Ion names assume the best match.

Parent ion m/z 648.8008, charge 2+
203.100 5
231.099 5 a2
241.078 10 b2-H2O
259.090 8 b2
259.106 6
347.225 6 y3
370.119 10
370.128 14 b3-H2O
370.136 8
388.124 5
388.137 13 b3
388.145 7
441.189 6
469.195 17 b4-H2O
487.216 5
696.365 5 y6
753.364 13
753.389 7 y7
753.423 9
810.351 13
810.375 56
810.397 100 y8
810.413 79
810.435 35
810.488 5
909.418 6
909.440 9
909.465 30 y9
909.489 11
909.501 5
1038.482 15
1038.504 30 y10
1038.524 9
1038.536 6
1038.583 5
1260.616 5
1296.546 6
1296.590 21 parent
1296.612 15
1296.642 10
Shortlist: {"EEEVGGDYASIK": "likely, 80%", "EEEVGGDYASLK": "unlikely, 15%"}
These differ only by I and L, which have the same mass.
Measured neutral mass: 1295.587 Da

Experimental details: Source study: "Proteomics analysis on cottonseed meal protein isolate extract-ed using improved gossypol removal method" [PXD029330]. Source species: Gossypium hirsutum. Conditions of this sample: material: cottonseed meal protein isolate; treatment: gossypol removal (phosphoric acid in ethanol). The digestion used trypsin. MS/MS acquired on TripleTOF 6600.